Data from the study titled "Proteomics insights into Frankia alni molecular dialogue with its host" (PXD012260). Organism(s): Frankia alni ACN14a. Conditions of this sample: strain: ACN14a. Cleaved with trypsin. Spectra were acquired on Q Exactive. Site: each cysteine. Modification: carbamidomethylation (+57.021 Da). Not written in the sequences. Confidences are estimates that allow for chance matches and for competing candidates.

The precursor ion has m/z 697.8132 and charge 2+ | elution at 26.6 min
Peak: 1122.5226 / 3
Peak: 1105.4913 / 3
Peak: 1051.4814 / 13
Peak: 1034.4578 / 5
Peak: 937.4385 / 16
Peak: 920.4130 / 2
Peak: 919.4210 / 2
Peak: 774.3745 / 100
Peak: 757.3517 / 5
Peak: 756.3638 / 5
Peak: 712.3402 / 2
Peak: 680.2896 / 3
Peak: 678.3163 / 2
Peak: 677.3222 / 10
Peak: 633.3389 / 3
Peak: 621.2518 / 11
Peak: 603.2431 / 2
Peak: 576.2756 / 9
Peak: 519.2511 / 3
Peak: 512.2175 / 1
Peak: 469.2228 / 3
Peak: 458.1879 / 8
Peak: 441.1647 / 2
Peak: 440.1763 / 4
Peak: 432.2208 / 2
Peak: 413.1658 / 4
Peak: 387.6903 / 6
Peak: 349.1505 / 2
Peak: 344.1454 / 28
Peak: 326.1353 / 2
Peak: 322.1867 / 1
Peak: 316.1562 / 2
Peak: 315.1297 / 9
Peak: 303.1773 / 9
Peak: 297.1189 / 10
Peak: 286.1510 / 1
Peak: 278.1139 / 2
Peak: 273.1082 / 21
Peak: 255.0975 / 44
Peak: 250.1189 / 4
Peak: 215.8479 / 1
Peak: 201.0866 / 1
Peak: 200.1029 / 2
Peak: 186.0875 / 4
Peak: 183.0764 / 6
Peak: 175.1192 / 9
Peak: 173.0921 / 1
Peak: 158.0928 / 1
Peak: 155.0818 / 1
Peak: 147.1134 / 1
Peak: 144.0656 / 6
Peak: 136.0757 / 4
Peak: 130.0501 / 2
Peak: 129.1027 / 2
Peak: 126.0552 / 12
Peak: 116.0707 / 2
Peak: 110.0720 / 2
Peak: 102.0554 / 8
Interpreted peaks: {"175.1192": "y1 +R", "303.1773": "y2 +Q", "432.2208": "y3 +E", "519.2511": "y4 +S", "576.2756": "y5 +G", "677.3222": "y6 +T", "774.3745": "y7 +P", "387.6903": "y7++", "937.4385": "y8 +Y", "469.2228": "y8++", "1051.4814": "y9 +N", "1122.5226": "y10 +A", "144.0656": "b1 +(+42.01)-T", "273.1082": "b2 +E", "344.1454": "b3 +A", "458.1879": "b4 +N", "621.2518": "b5 +Y", "158.0928": "y1-NH3", "286.1510": "y2-NH3", "756.3638": "y7-H2O", "757.3517": "y7-NH3", "919.4210": "y8-H2O", "920.4130": "y8-NH3", "1034.4578": "y9-NH3", "1105.4913": "y10-NH3", "255.0975": "b2-H2O", "326.1353": "b3-H2O", "440.1763": "b4-H2O", "441.1647": "b4-NH3", "603.2431": "b5-H2O", "116.0707": "a1", "173.0921": "internal EA-CO", "183.0764": "internal EA-H2O", "186.0875": "internal AN", "201.0866": "internal EA", "250.1189": "internal NY-CO", "278.1139": "internal NY", "297.1189": "internal EAN-H2O", "315.1297": "internal EAN", "349.1505": "internal ANY", "102.0554": "E immonium", "136.0757": "Y immonium"}
Top candidate: (+42.01)-TEANYPTGSEQR [very strong, 99%]
PTMs: acetylation on the N-terminus
Elemental formula: C57H87N17O24
Calculated mass: 1393.6110 Da
Precursor mass error: +0.6 ppm
Bonds covered: 11 of 11
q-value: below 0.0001
Protein: DUF4234 domain-containing protein (FRAAL4469, Q0RHB9)
Position in protein: 2-13
Species: Frankia alni
Precursor neutral mass: 1393.612 Da